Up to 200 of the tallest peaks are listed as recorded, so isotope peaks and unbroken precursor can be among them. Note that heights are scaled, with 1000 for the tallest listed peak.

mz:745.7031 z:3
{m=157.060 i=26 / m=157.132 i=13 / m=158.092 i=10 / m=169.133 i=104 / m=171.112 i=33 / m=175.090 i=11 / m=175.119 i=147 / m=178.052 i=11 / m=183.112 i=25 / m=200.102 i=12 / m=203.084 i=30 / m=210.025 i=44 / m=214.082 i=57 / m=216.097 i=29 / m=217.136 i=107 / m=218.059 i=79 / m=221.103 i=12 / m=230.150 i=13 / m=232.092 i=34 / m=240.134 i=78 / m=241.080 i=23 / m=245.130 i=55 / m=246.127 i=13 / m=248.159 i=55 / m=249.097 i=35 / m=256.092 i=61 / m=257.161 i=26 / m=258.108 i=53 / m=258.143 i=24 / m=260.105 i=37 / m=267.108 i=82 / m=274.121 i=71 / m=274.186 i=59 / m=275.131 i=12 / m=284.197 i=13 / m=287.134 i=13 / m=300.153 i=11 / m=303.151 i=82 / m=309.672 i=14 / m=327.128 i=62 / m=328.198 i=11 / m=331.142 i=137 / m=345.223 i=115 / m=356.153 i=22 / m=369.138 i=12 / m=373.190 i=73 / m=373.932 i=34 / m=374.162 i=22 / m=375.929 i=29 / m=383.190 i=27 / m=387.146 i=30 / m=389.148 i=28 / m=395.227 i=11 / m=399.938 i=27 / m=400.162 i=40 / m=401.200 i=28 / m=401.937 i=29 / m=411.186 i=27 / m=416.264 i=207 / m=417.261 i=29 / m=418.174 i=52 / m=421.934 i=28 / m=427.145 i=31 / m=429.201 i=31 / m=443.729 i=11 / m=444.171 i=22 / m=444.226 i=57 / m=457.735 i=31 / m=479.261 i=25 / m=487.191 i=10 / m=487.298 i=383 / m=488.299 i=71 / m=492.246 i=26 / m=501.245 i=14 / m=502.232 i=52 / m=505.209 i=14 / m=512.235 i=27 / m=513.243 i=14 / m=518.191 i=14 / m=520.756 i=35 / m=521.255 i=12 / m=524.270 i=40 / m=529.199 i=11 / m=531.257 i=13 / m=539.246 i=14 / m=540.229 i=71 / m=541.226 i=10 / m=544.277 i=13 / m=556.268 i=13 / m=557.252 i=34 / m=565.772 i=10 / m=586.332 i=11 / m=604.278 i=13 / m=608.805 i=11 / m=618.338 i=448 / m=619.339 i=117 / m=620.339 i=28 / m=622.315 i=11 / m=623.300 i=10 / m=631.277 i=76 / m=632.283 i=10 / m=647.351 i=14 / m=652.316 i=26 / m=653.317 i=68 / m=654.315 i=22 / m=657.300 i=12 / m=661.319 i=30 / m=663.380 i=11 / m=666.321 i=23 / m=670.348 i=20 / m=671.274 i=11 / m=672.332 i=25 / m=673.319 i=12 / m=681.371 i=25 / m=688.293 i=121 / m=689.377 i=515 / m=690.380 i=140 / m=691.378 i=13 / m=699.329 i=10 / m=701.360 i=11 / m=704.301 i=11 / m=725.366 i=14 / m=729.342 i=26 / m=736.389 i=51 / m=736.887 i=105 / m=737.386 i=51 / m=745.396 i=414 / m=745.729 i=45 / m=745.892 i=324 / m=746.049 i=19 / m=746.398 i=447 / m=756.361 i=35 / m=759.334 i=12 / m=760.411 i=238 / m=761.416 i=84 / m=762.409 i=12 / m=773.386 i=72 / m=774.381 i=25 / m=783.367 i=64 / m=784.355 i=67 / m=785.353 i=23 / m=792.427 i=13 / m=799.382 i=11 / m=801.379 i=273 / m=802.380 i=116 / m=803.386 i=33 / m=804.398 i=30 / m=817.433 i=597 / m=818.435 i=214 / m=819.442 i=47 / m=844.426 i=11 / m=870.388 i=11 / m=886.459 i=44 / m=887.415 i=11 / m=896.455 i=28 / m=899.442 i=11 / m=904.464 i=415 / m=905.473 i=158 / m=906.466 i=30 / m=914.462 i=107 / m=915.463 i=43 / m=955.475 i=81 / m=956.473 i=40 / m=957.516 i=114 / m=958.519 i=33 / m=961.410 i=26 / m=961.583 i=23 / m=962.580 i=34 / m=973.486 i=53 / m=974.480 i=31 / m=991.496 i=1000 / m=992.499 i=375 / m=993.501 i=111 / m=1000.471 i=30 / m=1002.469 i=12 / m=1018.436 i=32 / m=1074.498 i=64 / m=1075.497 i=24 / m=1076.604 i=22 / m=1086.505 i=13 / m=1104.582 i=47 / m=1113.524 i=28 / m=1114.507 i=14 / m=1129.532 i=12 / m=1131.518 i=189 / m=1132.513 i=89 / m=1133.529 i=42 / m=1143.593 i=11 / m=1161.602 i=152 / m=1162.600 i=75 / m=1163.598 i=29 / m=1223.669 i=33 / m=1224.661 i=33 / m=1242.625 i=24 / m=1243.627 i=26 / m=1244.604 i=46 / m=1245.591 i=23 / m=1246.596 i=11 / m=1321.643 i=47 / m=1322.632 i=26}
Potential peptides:
1) LMQEEGILC[Carbamidomethyl]GISSGAAMAAAVR	0.99
Modifications: carbamidomethylation on C9
Chemical formula: C92H159N27O31S3
Mass error: +0.8 ppm
Explained intensity: 67%
Organism: Pseudomonas aeruginosa
Observed mass: 2234.087 Da
Labelled peaks: y1-NH3 = 158.09; GI internal = 171.11; AM-CO internal = 175.09; y1 = 175.12; GAA internal = 200.10; AM internal = 203.08; SSG-H2O internal = 214.08; SGA internal = 216.10; a2 = 217.14; C[Carbamidomethyl]G internal = 218.06; SSG internal = 232.09; GIS-H2O internal = 240.13; b2 = 245.13; LC[Carbamidomethyl]-CO internal = 246.13; y2-NH3 = 257.16; QE internal = 258.11; GIS internal = 258.14; MQ internal = 260.11; LC[Carbamidomethyl] internal = 274.12; y2 = 274.19; GIL internal = 284.20; SGAA internal = 287.13; EGI internal = 300.15; y6²⁺ = 309.67; y3-NH3 = 328.20; LC[Carbamidomethyl]G internal = 331.14; y3 = 345.22; b3 = 373.19; MQE internal = 389.15; y4 = 416.26; C[Carbamidomethyl]GIS internal = 418.17; y10-H2O²⁺ = 443.73; QEEG internal = 444.17; y10-NH3²⁺ = 444.23; y5 = 487.30; y5+i = 488.30; b4 = 502.23; MQEE internal = 518.19; y12-NH3²⁺ = 544.28; y6 = 618.34; y6+i = 619.34; y6+2i = 620.34; b5 = 631.28; b5+i = 632.28; y14-H2O²⁺ = 652.32; y14²⁺ = 661.32; b6-NH3 = 671.27; b6 = 688.29; y7 = 689.38; y7+i = 690.38; y7+2i = 691.38; y8 = 760.41; y8+i = 761.42; a7 = 773.39; b7-H2O = 783.37; b7-NH3 = 784.36; b7-NH3+i = 785.35; b7 = 801.38; b7+i = 802.38; b7+2i = 803.39; y9 = 817.43; y9+i = 818.44; y9+2i = 819.44; y10-H2O = 886.46; b8-H2O = 896.46; y10 = 904.46; y10+i = 905.47; b8 = 914.46; b8+i = 915.46; y11-H2O = 973.49; y11 = 991.50; y11+i = 992.50; y11+2i = 993.50; b9 = 1074.50; b9+i = 1075.50; y12 = 1104.58; b10 = 1131.52; b10+i = 1132.51; y13-H2O = 1143.59; y13 = 1161.60; y13+i = 1162.60; y13+2i = 1163.60; b11 = 1244.60; y14 = 1321.64

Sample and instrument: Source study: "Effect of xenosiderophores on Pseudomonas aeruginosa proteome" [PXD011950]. Source organism: Pseudomonas aeruginosa PAO1. Recorded for this sample: strain: PAO1; material: cell lysate; medium: iron-starvation medium. The protein sample was treated with trypsin for digestion. Source instrument: Q Exactive.